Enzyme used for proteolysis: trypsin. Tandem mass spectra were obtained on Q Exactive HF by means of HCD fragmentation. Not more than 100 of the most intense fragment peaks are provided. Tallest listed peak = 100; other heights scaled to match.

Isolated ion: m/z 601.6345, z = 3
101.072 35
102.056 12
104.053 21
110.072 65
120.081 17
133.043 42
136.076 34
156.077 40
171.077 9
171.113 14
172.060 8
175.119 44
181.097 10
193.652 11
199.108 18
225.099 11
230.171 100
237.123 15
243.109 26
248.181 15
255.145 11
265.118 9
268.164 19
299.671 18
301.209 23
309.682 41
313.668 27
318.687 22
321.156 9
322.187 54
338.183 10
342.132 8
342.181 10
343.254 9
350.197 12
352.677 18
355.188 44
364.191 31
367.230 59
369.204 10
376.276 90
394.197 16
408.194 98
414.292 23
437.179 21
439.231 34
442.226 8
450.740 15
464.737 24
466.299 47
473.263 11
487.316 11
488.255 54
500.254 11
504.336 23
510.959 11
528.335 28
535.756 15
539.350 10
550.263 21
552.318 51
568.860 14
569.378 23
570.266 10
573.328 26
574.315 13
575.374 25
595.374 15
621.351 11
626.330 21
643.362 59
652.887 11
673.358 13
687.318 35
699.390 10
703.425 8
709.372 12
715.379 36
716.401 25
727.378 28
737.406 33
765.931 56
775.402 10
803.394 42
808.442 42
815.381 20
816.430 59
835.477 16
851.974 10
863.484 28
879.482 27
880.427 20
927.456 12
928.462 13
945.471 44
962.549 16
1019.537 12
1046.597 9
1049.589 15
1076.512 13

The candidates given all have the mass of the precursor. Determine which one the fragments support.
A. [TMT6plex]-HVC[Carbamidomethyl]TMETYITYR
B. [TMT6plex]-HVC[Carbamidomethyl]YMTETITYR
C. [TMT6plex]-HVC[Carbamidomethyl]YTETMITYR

Chosen: A ([TMT6plex]-HVC[Carbamidomethyl]TMETYITYR).

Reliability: confident, 99%
Fragment annotation:
* 102.056 = E immonium
* 104.053 = M immonium
* 110.072 = H immonium
* 133.043 = C(cam) immonium
* 136.076 = Y immonium
* 175.119 = y1
* 230.171 = cleaved tag
* 313.668 = b3²⁺
* 321.156 = y2-NH3
* 338.183 = y2
* 355.188 = b4-H2O²⁺
* 364.191 = b4²⁺
* 367.230 = b1
* 439.231 = y3
* 466.299 = b2
* 535.756 = b7-H2O²⁺
* 552.318 = y4
* 626.330 = b3
* 709.372 = b4-H2O
* 715.379 = y5
* 727.378 = b4
* 816.430 = y6
* 927.456 = y7-H2O
* 928.462 = y7-H2O 13C
* 945.471 = y7
* 1076.512 = y8